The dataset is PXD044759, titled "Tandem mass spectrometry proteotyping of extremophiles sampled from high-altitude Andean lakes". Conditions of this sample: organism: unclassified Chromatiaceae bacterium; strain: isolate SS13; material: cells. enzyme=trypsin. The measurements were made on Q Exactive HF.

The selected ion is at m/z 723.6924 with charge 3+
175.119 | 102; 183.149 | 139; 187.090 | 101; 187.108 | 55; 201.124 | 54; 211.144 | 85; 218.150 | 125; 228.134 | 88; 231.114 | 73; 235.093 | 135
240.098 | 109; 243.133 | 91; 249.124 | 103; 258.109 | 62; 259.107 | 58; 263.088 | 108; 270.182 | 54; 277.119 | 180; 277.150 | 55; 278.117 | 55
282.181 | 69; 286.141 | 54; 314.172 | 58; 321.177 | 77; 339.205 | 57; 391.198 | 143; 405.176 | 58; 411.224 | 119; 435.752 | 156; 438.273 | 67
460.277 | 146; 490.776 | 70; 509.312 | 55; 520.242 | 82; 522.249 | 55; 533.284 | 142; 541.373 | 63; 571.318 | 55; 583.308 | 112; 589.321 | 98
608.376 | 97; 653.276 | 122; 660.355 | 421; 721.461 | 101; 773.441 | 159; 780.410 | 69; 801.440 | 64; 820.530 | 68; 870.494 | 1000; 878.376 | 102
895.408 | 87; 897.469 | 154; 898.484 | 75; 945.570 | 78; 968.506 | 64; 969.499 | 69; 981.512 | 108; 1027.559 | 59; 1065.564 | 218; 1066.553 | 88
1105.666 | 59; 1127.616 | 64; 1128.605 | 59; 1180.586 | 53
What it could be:
1. MMLNYLEFEQPIAELEAK (0.99)
Modifications: none; Precursor error: +0.9 ppm; Backbone bonds with an ion: 9 of 17; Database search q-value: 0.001; Observed mass: 2168.055 Da
Ion assignments: 183.149 -> internal PI-CO; 201.124 -> y2-NH3; 211.144 -> internal PI; 218.150 -> y2; 228.134 -> internal LN; 235.093 -> a2; 240.098 -> internal EQ-H2O; 243.133 -> internal LE; 249.124 -> internal EF-CO; 258.109 -> internal EQ; 259.107 -> internal EF-H2O; 263.088 -> b2; 277.119 -> internal EF; 282.181 -> internal PIA; 314.172 -> internal IAE; 339.205 -> internal QPI; 391.198 -> internal LNY; 405.176 -> internal FEQ; 411.224 -> internal PIAE; 435.752 -> y8^2+; 460.277 -> y4; 490.776 -> y9-H2O^2+; 520.242 -> internal NYLE; 589.321 -> y5; 653.276 -> b5; 660.355 -> y6; 773.441 -> y7; 870.494 -> y8; 878.376 -> b7-NH3; 895.408 -> b7